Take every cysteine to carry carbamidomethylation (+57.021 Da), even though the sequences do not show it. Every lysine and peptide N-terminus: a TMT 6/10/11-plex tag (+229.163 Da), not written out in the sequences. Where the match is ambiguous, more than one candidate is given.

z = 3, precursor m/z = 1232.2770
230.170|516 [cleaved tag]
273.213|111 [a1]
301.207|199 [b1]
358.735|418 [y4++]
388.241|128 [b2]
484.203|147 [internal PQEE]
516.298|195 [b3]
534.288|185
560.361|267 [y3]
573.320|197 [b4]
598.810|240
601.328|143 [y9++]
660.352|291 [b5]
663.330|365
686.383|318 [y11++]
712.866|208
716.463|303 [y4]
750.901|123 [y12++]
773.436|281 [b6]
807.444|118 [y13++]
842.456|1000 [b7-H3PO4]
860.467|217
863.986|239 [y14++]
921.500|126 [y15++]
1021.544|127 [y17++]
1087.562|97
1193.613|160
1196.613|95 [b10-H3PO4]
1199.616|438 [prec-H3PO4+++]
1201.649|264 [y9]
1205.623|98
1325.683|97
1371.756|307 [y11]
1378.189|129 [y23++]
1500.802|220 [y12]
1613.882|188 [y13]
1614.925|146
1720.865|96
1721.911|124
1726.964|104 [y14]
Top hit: ASQGSLS[+79.9663]PQEEVMEADLLEGLGANQDRPSK (very high)
Mods: phosphorylation on S7
Theoretical neutral mass: 3693.7963 Da
Mass error: +3.5 ppm
Matched intensity: 77%
Bond coverage: 16 of 29
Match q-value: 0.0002

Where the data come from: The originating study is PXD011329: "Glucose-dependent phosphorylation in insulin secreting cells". Organism: Rattus norvegicus. The sample: strain: INS-1E; material: cell lysate; medium: Krebs-Ringer bicarbonate HEPES buffer; extract: TiO2 phosphopeptide-enriched; multiplexed conditions: high glucose 16.7 mM and low glucose 2.5 mM at 5, 30 and 60 min. The digestion used trypsin. Measured on LTQ Orbitrap Elite.